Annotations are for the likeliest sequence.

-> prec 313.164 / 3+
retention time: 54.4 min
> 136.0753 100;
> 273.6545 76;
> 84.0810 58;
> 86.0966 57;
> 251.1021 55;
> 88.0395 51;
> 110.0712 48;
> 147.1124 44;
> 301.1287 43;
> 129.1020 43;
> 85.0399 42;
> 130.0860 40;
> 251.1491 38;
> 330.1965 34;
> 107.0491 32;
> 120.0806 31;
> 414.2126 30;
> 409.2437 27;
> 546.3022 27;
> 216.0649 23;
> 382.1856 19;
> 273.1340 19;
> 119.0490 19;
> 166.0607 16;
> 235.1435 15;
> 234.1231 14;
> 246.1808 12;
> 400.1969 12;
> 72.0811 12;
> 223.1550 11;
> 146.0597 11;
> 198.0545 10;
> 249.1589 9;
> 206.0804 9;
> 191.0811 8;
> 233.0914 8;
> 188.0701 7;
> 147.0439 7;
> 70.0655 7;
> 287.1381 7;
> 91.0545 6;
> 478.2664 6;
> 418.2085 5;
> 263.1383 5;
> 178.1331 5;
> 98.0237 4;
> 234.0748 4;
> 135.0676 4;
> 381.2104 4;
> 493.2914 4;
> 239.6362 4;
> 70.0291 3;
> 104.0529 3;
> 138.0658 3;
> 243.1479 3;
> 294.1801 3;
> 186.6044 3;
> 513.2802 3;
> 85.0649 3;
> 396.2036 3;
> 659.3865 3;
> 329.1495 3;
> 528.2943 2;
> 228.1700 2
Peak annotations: y1 +K at 147.11, y2 +V at 246.18, y3 +Y at 409.24, y4 +H at 546.30, y4^2 at 273.65, y5 +L at 659.39, y5^2 at 330.20, y1-18 at 129.10, y1-17 at 130.09, y2-18 at 228.17, y4-18 at 528.29, a1 at 88.04, a2 at 251.10, int. LH-28 at 223.16, int. YV-28 at 235.14, int. LH at 251.15, int. YV at 263.14, int. HY-28 at 273.13, int. HY at 301.13, int. HYV at 400.20, int. YLH at 414.21, int. LHYV at 513.28, immonium V at 72.08, immonium K-17 at 84.08, immonium L/I at 86.10, immonium H at 110.07, immonium Y at 136.08
What it could be:
#1 DYLHYVK, probability 99%
Mods: none
Chemical formula: C45H64N10O12
Theoretical neutral mass: 936.4705 Da
Intensity explained: 71%
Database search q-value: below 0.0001
Protein: Small ribosomal subunit protein uS17 (MEDL_13170, A0A8S3QVD1)
Residues: 86-92
Observed mass: 936.470 Da

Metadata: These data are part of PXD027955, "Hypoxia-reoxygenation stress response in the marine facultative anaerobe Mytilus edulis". Sample organism: Mytilus edulis. Conditions of this sample: material: digestive gland mitochondria; extract: phosphoprotein enrichment; treatment: hypoxia-reoxygenation (10 min anoxia, 15 min reoxygenation). The enzyme used for digestion was trypsin. The spectra were recorded on Q Exactive.